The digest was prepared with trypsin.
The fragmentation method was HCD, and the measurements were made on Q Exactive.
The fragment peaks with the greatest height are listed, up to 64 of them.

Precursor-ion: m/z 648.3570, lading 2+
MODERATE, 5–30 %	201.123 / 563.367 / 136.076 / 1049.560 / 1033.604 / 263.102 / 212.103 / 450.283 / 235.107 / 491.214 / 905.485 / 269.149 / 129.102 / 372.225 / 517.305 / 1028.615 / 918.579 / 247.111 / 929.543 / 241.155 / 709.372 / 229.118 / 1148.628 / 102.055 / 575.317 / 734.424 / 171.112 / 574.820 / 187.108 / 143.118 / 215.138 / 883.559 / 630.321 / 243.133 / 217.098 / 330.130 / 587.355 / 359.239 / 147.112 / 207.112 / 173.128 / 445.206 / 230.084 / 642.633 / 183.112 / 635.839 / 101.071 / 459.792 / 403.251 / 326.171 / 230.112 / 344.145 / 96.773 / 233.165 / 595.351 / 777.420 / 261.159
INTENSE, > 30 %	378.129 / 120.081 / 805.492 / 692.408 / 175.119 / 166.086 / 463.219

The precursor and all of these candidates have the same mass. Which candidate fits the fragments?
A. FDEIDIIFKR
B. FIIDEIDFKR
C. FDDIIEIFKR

FDDIIEIFKR, listed as C.

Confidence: confident
Peaks accounted for:
| m/z | ion |
|---|---|
| 102.055 | immonium E |
| 120.081 | immonium F |
| 175.119 | y1 |
| 201.123 | int DI-CO |
| 215.138 | int IE-CO |
| 229.118 | int DI |
| 233.165 | int IF-CO |
| 235.107 | a2 |
| 243.133 | int IE |
| 261.159 | int IF |
| 263.102 | b2 |
| 344.145 | int DDI |
| 378.129 | b3 |
| 403.251 | y6^2+ |
| 450.283 | y3 |
| 459.792 | y7^2+ |
| 463.219 | a4 |
| 491.214 | b4 |
| 517.305 | y8^2+ |
| 563.367 | y4 |
| 574.820 | y9^2+ |
| 575.317 | y9^2+ isotope |
| 692.408 | y5 |
| 805.492 | y6 |
| 918.579 | y7 |
| 1033.604 | y8 |
| 1148.628 | y9 |